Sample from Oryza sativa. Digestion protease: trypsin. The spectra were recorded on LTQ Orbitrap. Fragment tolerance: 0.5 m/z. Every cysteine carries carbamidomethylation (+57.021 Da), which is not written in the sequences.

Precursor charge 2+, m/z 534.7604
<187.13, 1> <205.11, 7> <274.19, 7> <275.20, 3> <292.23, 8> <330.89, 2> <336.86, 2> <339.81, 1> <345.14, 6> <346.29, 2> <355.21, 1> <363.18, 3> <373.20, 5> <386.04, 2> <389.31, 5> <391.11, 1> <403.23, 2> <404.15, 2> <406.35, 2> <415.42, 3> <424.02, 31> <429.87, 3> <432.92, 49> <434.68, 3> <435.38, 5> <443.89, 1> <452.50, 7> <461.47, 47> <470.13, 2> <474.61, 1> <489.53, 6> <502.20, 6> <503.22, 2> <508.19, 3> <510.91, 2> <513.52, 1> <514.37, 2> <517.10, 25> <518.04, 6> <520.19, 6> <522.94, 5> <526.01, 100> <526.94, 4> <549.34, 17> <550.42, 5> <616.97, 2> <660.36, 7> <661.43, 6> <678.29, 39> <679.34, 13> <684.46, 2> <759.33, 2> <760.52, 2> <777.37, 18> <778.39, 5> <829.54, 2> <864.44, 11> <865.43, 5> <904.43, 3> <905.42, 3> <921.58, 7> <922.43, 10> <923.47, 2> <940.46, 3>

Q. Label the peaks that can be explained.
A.
y3 +CKK 435.38
y4 +N 549.34
y5 +E 678.29
y6 +V 777.37
y6++ 389.31
y7 +S 864.44
y7++ 432.92
y8 +G 921.58
y8++ 461.47
b2 +FG 205.11
b3 +S 292.23
b5 +VE 520.19
b8 +NCK 922.43
y5-H2O 660.36
y7-H2O++ 424.02
b3-H2O 274.19
b4-H2O 373.20
b5-H2O 502.20
b8-NH3 905.42
a4 363.18
precursor-H2O++ 526.01
b5-H2O iso1 503.22
y4 iso1 550.42
y5 iso1 679.34
y6 iso1 778.39
y7 iso1 865.43
b8 iso1 923.47

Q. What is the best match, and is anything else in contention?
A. FGSVENCKK
Posterior probability: 99%

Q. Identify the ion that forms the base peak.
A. m/z: 526.01 | Ion: precursor-H2O++ | Description: the whole peptide after loss of water

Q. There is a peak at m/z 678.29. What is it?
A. That peak, m/z 678.29, is y5: the last 5 residues (ENCKK), charge 1+.